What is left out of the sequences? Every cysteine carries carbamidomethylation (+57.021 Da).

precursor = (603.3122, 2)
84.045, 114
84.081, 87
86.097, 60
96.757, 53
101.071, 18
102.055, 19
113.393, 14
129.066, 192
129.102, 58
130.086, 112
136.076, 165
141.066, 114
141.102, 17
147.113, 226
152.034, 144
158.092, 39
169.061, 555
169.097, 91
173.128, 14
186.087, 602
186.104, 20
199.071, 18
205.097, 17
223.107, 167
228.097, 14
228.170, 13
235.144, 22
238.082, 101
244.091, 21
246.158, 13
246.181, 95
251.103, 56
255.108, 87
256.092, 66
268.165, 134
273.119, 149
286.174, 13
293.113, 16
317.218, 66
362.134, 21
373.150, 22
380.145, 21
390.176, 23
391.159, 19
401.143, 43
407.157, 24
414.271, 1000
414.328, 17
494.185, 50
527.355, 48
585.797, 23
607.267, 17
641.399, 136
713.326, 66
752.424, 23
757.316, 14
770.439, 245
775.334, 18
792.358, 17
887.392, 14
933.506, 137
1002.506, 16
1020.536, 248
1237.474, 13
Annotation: 147.113 y1 | 246.181 y2 | 317.218 y3 | 414.271 y4 | 527.355 y5 | 641.399 y6 | 770.439 y7 | 933.506 y8 | 1020.536 y9 | 186.087 b2 | 273.119 b3 | 792.358 b7 | 129.102 y1-H2O | 130.086 y1-NH3 | 228.170 y2-H2O | 752.424 y7-H2O | 169.061 b2-NH3 | 255.108 b3-H2O | 256.092 b3-NH3 | 158.092 a2 | 141.102 PA-CO internal | 169.097 PA internal | 223.107 SY-CO internal | 244.091 EN internal | 251.103 SY internal | 268.165 PAV internal | 293.113 YE internal | 362.134 SYE-H2O internal | 380.145 SYE internal | 407.157 YEN internal | 494.185 SYEN internal | 84.045 Imm-E-H2O | 84.081 Imm-K-NH3 | 86.097 Imm-L/I | 101.071 Imm-Q | 102.055 Imm-E | 136.076 Imm-Y
Candidate sequences: {"GQSYENIPAVK": 0.99}
Theoretical neutral mass: 1204.6088 Da
Protein: Dolichyl-diphosphooligosaccharide--protein glycosyltransferase subunit 1 (TRIADDRAFT_56383, B3RXZ4)
Precursor neutral mass: 1204.610 Da
Order taken from the database: G1-Q2

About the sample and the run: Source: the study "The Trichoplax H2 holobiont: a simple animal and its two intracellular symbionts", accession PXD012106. Sample organism: Trichoplax sp. H2. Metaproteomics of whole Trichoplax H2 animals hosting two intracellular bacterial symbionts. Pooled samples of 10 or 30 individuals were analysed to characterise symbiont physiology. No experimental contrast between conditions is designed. Protein cleavage by trypsin. These are HCD spectra acquired on Q Exactive.